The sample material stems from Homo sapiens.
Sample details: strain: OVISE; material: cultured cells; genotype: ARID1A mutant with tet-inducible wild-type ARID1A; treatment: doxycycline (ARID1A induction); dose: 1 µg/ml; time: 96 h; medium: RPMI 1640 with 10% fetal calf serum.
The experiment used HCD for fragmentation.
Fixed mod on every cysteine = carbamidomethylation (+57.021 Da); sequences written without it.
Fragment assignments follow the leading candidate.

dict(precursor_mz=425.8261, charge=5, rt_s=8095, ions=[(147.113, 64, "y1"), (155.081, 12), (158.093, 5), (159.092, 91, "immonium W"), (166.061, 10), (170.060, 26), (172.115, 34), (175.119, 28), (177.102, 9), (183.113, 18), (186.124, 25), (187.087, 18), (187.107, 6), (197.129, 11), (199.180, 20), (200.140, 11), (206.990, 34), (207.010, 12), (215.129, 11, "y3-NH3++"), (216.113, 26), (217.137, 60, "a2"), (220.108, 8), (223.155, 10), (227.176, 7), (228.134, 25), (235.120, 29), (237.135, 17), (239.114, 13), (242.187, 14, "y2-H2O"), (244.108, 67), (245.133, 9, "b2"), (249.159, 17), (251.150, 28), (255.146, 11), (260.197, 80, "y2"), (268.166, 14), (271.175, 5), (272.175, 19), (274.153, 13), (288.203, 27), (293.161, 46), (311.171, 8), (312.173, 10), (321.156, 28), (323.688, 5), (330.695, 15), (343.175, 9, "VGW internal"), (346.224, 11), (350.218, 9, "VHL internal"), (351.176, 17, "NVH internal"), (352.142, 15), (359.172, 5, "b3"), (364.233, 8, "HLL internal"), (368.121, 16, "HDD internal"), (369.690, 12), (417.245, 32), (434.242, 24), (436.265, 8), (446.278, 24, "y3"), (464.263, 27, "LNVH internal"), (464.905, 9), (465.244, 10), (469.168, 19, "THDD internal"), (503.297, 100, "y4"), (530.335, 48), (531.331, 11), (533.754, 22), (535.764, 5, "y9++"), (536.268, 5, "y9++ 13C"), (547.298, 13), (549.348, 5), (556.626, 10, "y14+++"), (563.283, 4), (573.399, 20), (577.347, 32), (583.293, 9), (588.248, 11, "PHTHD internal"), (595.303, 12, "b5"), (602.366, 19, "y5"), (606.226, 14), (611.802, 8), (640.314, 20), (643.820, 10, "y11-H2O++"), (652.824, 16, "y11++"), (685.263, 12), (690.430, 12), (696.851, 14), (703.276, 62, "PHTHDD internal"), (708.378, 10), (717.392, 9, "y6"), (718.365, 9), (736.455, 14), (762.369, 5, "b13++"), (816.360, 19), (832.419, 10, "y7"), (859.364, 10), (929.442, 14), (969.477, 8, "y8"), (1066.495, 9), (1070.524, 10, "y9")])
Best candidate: MLNVHLLPHTHDDVGWLK, 0.99
Mods: none | Explained intensity: 39% | Cleavages seen: 14 of 17 | Taxon: Homo sapiens | Observed mass: 2124.094 Da | Stretches of unproven order: M1-L2, P8-H9